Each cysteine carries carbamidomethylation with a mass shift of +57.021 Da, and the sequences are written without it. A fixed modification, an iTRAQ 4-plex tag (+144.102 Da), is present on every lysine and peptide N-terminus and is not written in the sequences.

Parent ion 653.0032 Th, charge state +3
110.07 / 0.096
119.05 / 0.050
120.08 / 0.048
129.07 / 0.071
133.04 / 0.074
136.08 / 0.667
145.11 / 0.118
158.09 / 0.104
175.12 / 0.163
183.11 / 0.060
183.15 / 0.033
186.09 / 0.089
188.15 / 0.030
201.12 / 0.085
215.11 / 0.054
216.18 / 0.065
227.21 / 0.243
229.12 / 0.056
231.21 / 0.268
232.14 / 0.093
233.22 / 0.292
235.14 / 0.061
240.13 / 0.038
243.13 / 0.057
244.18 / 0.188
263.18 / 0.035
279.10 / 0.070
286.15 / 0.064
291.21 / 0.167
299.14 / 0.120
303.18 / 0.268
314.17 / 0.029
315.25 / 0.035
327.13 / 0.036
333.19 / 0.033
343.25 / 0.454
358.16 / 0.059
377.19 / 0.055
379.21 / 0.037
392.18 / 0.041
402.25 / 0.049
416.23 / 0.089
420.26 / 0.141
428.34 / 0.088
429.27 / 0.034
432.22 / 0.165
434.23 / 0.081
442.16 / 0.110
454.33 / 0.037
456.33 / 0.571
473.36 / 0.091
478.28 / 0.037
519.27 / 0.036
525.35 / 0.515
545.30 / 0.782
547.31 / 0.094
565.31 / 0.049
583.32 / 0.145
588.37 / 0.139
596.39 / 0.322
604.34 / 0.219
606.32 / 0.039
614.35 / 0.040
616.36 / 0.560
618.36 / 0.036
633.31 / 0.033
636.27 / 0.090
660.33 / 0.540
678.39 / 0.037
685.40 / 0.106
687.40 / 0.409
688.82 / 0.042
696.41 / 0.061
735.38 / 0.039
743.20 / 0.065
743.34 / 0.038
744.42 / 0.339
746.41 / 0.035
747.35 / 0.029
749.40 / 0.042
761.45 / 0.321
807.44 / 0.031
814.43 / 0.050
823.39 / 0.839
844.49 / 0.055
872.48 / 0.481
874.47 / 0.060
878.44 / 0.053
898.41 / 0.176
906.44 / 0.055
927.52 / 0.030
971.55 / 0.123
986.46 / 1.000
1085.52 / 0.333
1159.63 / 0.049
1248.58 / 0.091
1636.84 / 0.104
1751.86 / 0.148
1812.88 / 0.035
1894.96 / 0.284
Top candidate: VVLCAGQVYYDLEAGR
Est. probability: 99%
PTMs: only the fixed ones
Monoisotopic mass: 1955.9897 Da
Precursor error: -1.0 ppm
Bonds covered: 15 of 15
Residues the ladder does not order: none
Peaks accounted for:
* 175.12 = y1
* 232.14 = y2
* 303.18 = y3
* 432.22 = y4
* 545.30 = y5
* 660.33 = y6
* 823.39 = y7
* 986.46 = y8
* 1085.52 = y9
* 244.18 = b1
* 343.25 = b2
* 456.33 = b3
* 616.36 = b4
* 687.40 = b5
* 744.42 = b6
* 872.48 = b7
* 971.55 = b8
* 158.09 = y1-NH3
* 215.11 = y2-NH3
* 286.15 = y3-NH3
* 216.18 = a1
* 315.25 = a2
* 428.34 = a3
* 588.37 = a4
* 844.49 = a7
* 129.07 = int AG
* 186.09 = int GQ
* 201.12 = int DL-CO
* 229.12 = int DL
* 243.13 = int LE
* 279.10 = int YD
* 299.14 = int YY-CO
* 314.17 = int LEA
* 327.13 = int YY
* 358.16 = int DLE
* 392.18 = int YDL
* 442.16 = int YYD
* 133.04 = Imm-C(cam)
* 136.08 = Imm-Y
* 145.11 = tag ion

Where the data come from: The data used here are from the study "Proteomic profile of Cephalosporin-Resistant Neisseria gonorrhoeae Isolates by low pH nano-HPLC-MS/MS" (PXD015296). Sample: Neisseria gonorrhoeae. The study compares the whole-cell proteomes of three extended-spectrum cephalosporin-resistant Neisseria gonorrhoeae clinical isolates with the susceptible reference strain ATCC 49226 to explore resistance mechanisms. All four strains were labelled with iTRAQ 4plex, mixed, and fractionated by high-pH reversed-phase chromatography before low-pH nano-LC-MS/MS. Cells grown 20 h on GC agar, lysed in urea/SDS with sonication, reduced, alkylated, acetone-precipitated, trypsin-digested, iTRAQ 4plex labelled and pooled; high-pH RP fractionation into 12 fractions; nano-LC C18 on Q Exactive. Sample conditions: material: cells; medium: GC agar; time: 20 h growth; extract: whole-cell lysate, tryptic peptides; itraq channels: reference strain ATCC 49226 (114) and three cephalosporin-resistant clinical isolates (115, 116, 117). The proteins were cleaved with trypsin. The peptides were measured on Q Exactive.